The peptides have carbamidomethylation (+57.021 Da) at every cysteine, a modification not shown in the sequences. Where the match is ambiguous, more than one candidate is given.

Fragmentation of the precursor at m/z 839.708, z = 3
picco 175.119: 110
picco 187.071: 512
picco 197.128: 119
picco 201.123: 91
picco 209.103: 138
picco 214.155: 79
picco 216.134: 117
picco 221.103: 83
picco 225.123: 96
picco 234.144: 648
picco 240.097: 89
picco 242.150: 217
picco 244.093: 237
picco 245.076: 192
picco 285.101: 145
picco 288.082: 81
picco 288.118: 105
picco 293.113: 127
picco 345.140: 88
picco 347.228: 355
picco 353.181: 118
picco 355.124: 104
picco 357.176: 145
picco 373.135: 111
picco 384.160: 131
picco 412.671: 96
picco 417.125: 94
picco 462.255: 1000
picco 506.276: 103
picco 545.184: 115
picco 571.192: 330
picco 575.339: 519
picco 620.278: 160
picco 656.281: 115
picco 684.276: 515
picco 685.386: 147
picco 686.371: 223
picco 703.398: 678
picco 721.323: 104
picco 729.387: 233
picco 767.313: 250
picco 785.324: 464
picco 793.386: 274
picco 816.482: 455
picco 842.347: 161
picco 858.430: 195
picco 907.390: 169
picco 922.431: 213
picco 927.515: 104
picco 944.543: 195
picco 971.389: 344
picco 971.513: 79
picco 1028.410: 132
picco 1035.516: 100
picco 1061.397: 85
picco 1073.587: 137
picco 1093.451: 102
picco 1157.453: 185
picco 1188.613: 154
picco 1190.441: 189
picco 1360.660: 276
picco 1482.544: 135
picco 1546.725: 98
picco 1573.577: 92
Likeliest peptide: HM(ox)GDNLTGEGEGDDEQIQIDLSK (99%)
Monoisotopic mass: 2516.0973 Da | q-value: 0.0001 | Source protein: Bacterial stress protein (yceD_2, C7G892) | Position in protein: 76-98 | Taxon: Roseburia intestinalis | Measured neutral mass: 2516.102 Da | Order not fixed by the main ion series: H1-M2, G3-N5, G12-D13, S22-K23
Marked peaks:
m/z 234.14: y2
m/z 347.23: y3
m/z 462.26: y4
m/z 575.34: y5
m/z 703.40: y6
m/z 816.48: y7
m/z 944.54: y8
m/z 1073.59: y9
m/z 1188.61: y10
m/z 1360.66: y12
m/z 1546.73: y14
m/z 285.10: b2
m/z 571.19: b5
m/z 684.28: b6
m/z 785.32: b7
m/z 842.35: b8
m/z 971.39: b9
m/z 1028.41: b10
m/z 1157.45: b11
m/z 1573.58: b15
m/z 216.13: y2-18
m/z 685.39: y6-18
m/z 686.37: y6-17
m/z 927.52: y8-17
m/z 221.10: b2-64
m/z 620.28: b6-64
m/z 721.32: b7-64
m/z 767.31: b7-18
m/z 384.16: b7-18^2
m/z 412.67: b8-18^2
m/z 907.39: b9-64
m/z 1093.45: b11-64
m/z 656.28: a6
m/z 187.07: int(GE)
m/z 201.12: int(LS)
m/z 214.16: int(QI-28)
m/z 242.15: int(QI)
m/z 244.09: int(GEG)
m/z 245.08: int(DE)
m/z 288.08: int(GDD)
m/z 288.12: int(TGE)
m/z 345.14: int(TGEG)
m/z 355.12: int(DEQ-18)
m/z 357.18: int(QID)
m/z 373.14: int(DEQ)
m/z 417.13: int(EGDD)

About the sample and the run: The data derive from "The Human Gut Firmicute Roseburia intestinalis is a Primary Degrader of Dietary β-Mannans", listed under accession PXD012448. Biological source: Roseburia intestinalis L1-82. The sample: strain: L1-82; genome: PRJNA30005; medium: YCFA with 0.5% glucose; time: mid-exponential phase. The digesting enzyme was trypsin. Instrument: Q Exactive; fragmentation: HCD.